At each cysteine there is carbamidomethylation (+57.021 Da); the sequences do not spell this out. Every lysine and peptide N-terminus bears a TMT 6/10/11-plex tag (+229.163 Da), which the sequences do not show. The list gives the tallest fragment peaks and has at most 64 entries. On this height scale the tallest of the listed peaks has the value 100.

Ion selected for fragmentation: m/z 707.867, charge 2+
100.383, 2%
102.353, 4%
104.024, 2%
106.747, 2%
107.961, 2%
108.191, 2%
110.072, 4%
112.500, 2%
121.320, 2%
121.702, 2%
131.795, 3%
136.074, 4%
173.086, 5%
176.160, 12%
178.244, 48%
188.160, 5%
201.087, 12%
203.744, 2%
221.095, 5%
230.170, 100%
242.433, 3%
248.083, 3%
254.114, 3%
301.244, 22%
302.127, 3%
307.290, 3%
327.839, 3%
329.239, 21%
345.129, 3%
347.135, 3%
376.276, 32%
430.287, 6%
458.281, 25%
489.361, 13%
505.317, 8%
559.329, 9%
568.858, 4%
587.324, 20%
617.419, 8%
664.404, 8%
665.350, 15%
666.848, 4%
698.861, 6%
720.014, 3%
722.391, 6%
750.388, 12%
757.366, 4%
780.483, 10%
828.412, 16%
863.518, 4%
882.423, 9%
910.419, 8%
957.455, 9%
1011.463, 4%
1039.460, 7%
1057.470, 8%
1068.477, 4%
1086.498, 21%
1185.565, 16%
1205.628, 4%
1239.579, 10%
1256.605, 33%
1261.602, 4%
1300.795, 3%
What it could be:
* VEEYCEK: almost certain
Mods: only the fixed ones
Calculated monoisotopic mass: 1413.7216 Da
Explained intensity: 57%
Protein match: Semaphorin-3E (SEMA3E, O15041)
Neutral mass: 1413.719 Da
Order not shown by the fragments: none
Peak labels:
230.170,whole tag
376.276,y1
458.281,b2
301.244,a1
1086.498,y6
329.239,b1
587.324,b3
828.412,y4
665.350,y3
750.388,b4
882.423,a5
559.329,a3
957.455,y5
505.317,y2
910.419,b5
1039.460,b6
430.287,a2
722.391,a4
698.861,prec-H2O^2
136.074,Y immonium
1011.463,a6
1068.477,y6-H2O

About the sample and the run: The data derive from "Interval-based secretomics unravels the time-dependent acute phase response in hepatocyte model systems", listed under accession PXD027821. The sample comes from Homo sapiens. Proteolytic enzyme: trypsin. Note that the instrument was Q Exactive.